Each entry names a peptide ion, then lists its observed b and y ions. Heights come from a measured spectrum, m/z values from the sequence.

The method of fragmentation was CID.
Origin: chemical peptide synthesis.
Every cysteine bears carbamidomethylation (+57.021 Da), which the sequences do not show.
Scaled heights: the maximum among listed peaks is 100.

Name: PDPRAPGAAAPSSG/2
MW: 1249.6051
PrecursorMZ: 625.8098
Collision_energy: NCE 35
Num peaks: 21
213.087 4 b2
250.103 2 y3
347.156 45 y4
381.698 1 b8++
418.193 11 y5
452.735 5 b10++
466.241 1 b4
489.230 2 y6
501.262 8 b11++
519.770 100 y12++
537.278 7 b5
544.778 13 b12++
577.283 4 y13++
588.294 17 b13++
617.289 9 y8
714.342 10 y9
762.389 4 b8
785.379 2 y10
833.426 9 b9
904.464 56 b10
1038.533 14 y12

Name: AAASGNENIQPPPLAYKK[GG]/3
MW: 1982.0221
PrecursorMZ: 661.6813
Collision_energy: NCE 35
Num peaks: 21
301.151 1 b4
417.248 3 y6++
465.774 6 y7++
514.300 100 y8++
552.314 2 y3
578.330 4 y9++
601.258 3 b7
623.351 4 y4
634.872 2 y10++
691.893 2 y11++
715.301 3 b8
756.414 1 y12++
813.436 1 y13++
828.385 3 b9
833.488 4 y6
841.947 8 y14++
885.463 10 y15++
920.981 11 y16++
930.541 5 y7
956.443 27 b10
1027.594 10 y8

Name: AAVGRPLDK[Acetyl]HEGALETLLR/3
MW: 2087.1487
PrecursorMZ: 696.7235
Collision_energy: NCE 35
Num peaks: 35
276.666 1 b6++
288.203 2 y2
299.171 3 b4
401.287 3 y3
436.764 6 y8++
455.272 5 b5
475.775 2 b9++
502.335 16 y4
544.304 35 b10++
552.325 4 b6
569.814 31 y10++
608.825 79 b11++
631.377 18 y5
637.336 30 b12++
654.867 68 y11++
665.409 9 b7
672.855 22 b13++
712.381 3 y12++
729.397 10 b14++
744.461 22 y6
768.923 1 y13++
780.436 100 b8
793.918 22 b15++
815.499 11 y7
817.449 6 y14++
844.442 5 b16++
872.520 82 y8
895.500 8 y15++
900.984 15 b17++
924.010 5 y16++
950.542 40 b9
957.526 11 b18++
1001.563 61 y9
1087.601 2 b10
1138.621 11 y10

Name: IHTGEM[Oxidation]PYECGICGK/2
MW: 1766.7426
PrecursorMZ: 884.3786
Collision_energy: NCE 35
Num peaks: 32
251.150 20 b2
352.198 23 b3
364.165 26 y3
409.219 4 b4
473.210 5 b8++
477.249 1 y4
493.707 3 y8++
534.270 9 y5
538.262 18 b5
646.258 2 b11++
680.273 6 y11++
685.297 43 b6
694.301 32 y6
702.800 5 b12++
759.307 49 y13++
782.350 17 b7
811.326 14 b14++
823.344 24 y7
827.837 68 y14++
945.413 8 b8
986.407 3 y8
1074.456 29 b9
1083.460 100 y9
1230.495 25 y10
1234.487 7 b10
1291.508 8 b11
1359.538 4 y11
1404.592 25 b12
1416.559 39 y12
1517.607 73 y13
1564.623 8 b13
1621.644 2 b14

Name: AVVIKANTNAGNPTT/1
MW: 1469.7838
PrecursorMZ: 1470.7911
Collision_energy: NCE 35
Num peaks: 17
511.360 2 b5
582.397 8 b6
674.310 2 y7
696.440 6 b7
797.488 6 b8
889.401 2 y9
911.531 5 b9
960.438 3 y10
982.568 11 b10
1039.589 6 b11
1088.533 16 y11
1153.632 100 b12
1201.617 12 y12
1250.685 3 b13
1300.686 6 y13
1351.733 27 b14
1399.754 1 y14

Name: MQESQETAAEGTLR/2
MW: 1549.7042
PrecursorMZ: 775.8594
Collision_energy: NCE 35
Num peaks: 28
260.106 20 b2
288.203 9 y2
359.198 2 y7++
389.149 29 b3
409.722 1 y8++
446.272 73 y4
474.243 3 y9++
476.181 10 b4
538.273 2 y10++
575.315 63 y5
581.789 2 y11++
604.240 17 b5
646.352 100 y6
710.339 17 y13++
717.389 68 y7
733.282 33 b6
818.437 93 y8
834.330 14 b7
905.367 31 b8
947.479 72 y9
976.404 26 b9
1075.538 33 y10
1105.447 40 b10
1162.570 71 y11
1263.516 7 b12
1291.612 78 y12
1376.600 7 b13
1419.671 2 y13

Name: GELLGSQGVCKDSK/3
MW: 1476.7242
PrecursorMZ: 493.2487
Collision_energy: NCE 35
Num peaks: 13
187.071 10 b2
234.145 5 y2
300.155 15 b3
368.687 2 y6++
413.239 15 b4
461.227 2 y8++
470.261 2 b5
504.743 4 y9++
533.253 95 y10++
589.795 61 y11++
622.801 6 b12++
637.297 1 y5
646.337 100 y12++